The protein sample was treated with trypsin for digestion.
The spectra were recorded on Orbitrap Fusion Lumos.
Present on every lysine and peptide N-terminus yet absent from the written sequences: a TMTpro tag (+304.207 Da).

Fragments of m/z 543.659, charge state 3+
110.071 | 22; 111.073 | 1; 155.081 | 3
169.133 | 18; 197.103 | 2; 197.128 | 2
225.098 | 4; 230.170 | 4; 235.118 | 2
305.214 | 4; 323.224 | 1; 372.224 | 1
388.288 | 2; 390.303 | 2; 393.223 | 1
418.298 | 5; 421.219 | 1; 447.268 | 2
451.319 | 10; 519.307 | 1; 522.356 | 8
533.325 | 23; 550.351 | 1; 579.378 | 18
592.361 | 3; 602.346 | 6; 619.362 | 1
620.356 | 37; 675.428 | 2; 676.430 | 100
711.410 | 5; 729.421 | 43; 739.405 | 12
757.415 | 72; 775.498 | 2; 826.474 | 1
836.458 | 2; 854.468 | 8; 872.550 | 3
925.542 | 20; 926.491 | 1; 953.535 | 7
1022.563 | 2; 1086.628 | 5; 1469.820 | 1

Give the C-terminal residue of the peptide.
That is lysine (K).

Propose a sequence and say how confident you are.
IDSHPVPGAK, confident

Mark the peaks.
110.071: immonium H
111.073: immonium H 13C
155.081: internal PG
169.133: internal PV-CO
197.103: internal SH-CO
197.128: internal PV
225.098: internal SH
235.118: internal HP
305.214: intact tag
390.303: a1
418.298: b1
421.219: internal SHPV
451.319: y1
522.356: y2
533.325: b2
579.378: y3
592.361: a3
602.346: b3-H2O
620.356: b3
676.430: y4
729.421: a4
739.405: b4-H2O
757.415: b4
775.498: y5
826.474: a5
836.458: b5-H2O
854.468: b5
872.550: y6
925.542: a6
953.535: b6

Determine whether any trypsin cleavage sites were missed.
Zero.